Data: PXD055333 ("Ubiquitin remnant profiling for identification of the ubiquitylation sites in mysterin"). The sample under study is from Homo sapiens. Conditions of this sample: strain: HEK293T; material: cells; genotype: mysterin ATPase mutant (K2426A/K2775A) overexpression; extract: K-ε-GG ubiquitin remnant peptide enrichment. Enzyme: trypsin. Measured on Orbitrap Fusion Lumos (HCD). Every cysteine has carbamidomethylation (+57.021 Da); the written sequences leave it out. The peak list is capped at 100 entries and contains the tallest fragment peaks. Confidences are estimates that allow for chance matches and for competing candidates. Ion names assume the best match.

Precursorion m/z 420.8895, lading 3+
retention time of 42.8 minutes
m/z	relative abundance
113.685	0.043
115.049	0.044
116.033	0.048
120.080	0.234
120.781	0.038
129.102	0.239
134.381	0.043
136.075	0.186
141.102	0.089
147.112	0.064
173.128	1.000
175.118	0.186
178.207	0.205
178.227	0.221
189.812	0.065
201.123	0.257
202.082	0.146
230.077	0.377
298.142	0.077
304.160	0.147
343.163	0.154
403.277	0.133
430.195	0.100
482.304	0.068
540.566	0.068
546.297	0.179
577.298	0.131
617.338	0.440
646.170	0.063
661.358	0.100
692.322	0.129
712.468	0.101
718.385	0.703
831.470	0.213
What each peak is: a2 (173.128) | y1 (175.118) | b2 (201.123) | int ND-28 (202.082) | int ND (230.077) | b3-17 (298.142) | y2 (304.160) | int LND (343.163) | b4 (430.195) | y3 (546.297) | y4 (617.338) | y5 (718.385) | y6 (831.470)
Peptide call: SLNDITAK(+114.04)ER
Estimated confidence: confident
Modifications: a diglycine remnant of ubiquitin on K8
Formula: C51H89N17O20
Mass error: -0.2 ppm
Share of listed intensity explained: 63%
Backbone bonds with an ion: 7 of 9
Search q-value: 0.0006
Stretches of unproven order: S1-L2, N3-D4